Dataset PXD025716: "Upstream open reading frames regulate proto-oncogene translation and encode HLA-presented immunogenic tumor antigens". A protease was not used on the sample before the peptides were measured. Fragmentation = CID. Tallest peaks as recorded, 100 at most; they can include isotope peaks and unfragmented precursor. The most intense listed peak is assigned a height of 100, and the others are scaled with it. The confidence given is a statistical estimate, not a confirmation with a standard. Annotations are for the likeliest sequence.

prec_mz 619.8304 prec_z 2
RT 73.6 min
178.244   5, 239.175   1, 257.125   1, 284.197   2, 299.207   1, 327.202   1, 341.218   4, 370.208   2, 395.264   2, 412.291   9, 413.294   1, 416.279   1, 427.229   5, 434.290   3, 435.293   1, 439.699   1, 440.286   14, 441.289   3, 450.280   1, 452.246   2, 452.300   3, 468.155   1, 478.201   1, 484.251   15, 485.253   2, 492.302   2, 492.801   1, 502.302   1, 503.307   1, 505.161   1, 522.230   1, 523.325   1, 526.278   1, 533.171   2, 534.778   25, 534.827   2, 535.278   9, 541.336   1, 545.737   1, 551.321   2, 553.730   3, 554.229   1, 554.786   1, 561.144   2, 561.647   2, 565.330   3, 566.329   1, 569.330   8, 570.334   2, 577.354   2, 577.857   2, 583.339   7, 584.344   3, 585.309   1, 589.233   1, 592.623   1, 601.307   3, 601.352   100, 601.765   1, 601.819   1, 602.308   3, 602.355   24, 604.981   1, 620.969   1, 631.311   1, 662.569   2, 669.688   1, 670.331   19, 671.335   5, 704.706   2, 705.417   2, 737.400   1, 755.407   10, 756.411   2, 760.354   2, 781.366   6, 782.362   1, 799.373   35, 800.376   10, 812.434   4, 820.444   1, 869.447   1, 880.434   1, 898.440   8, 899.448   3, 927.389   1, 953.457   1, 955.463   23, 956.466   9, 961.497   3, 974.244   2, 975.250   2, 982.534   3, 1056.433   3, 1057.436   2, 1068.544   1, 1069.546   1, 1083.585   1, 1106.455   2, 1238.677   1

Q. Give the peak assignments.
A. 257.125 is y2+ | 284.197 is b3+ | 341.218 is b4+ | 370.208 is y3+ | 412.291 is a5+ | 413.294 is a5+ 13C | 427.229 is y4+ | 440.286 is b5+ | 441.289 is b5+ 13C | 484.251 is y5+ | 485.253 is y5+ 13C | 534.778 is y10++ | 535.278 is y10++ 13C | 541.336 is a6+ | 551.321 is b6-H2O+ | 569.330 is b6+ | 570.334 is b6+ 13C | 670.331 is y6+ | 671.335 is y6+ 13C | 737.400 is b7-H2O+ | 755.407 is b7+ | 756.411 is b7+ 13C | 781.366 is y7-H2O+ | 782.362 is y7-H2O+ 13C | 799.373 is y7+ | 800.376 is y7+ 13C | 812.434 is b8+ | 869.447 is b9+ | 880.434 is y8-H2O+ | 898.440 is y8+ | 899.448 is y8+ 13C | 955.463 is y9+ | 956.466 is y9+ 13C | 982.534 is b10+ | 1068.544 is y10+ | 1069.546 is y10+ 13C | 1083.585 is b11+

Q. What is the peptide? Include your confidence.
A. GLLGVEWGGLTH, 99%

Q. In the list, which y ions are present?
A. y2, y3, y4, y5, y6, y7, y8, y9 and y10.